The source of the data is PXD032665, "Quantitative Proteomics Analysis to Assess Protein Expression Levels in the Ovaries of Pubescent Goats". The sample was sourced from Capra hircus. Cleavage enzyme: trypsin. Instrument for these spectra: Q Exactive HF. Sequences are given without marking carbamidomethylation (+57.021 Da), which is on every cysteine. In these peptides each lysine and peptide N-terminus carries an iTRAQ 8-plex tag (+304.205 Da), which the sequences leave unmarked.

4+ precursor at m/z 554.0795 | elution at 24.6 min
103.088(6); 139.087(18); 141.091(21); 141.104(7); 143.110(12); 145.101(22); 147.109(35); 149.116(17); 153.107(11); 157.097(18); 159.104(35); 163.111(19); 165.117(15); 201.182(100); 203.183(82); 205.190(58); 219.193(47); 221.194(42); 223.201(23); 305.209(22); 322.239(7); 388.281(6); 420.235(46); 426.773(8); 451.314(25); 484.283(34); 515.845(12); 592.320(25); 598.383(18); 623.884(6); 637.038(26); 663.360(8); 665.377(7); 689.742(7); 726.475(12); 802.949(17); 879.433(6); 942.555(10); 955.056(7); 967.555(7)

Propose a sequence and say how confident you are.
DKDTDKFK (90%)

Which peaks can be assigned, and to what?
420.235 [b1] | 484.283 [b3 2+] | 592.320 [b5 2+] | 451.314 [y1] | 305.209 [intact tag] | 598.383 [y2] | 515.845 [y3 2+] | 426.773 [b2 2+] | 967.555 [b3] | 623.884 [y5 2+]

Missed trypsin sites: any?
Uncut after K2 and K6; total 2.

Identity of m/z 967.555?
For m/z 967.555, the assignment is b3: the first 3 residues (DKD), charge 1+.

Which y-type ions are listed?
y1, y2, y3 and y5.

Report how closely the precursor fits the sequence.
The calculated m/z is 554.0857, so the error is -11.2 ppm.